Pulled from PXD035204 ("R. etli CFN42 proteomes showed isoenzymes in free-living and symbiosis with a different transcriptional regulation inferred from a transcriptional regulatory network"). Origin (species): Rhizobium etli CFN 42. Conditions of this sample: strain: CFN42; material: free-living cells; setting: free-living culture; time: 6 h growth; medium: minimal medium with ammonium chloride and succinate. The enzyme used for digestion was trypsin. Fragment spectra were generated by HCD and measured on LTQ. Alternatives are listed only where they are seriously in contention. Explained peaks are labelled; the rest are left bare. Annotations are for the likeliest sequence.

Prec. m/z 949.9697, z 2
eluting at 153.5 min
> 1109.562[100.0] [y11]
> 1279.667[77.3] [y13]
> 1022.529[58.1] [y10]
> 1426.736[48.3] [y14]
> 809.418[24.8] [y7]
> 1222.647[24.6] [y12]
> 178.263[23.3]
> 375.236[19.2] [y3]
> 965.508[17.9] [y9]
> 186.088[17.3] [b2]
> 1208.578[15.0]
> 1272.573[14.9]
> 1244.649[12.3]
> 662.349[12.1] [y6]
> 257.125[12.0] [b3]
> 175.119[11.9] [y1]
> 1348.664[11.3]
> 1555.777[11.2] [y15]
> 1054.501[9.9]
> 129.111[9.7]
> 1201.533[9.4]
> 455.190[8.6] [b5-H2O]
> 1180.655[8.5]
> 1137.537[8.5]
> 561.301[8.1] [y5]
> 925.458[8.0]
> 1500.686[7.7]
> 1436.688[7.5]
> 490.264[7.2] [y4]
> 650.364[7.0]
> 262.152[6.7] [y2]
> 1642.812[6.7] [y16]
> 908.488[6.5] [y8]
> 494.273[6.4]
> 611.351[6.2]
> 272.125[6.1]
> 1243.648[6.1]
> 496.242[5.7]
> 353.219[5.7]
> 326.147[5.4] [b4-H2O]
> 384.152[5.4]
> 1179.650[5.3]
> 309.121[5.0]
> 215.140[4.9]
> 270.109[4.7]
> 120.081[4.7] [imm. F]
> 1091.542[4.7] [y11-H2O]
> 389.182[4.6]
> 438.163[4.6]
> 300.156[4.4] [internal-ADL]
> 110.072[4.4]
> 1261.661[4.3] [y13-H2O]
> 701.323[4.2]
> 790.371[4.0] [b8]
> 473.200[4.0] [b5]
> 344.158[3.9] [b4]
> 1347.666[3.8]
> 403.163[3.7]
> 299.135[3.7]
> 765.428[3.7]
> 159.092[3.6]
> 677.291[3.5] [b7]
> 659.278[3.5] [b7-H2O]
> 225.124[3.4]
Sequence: ANASEFGLSGGVFTADLSR (confidence 0.99)
PTMs: none; Share of listed intensity explained: 67%; Backbone bonds with an ion: 17 of 18; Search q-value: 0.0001; Organism: Rhizobium etli; Precursor neutral mass: 1897.925 Da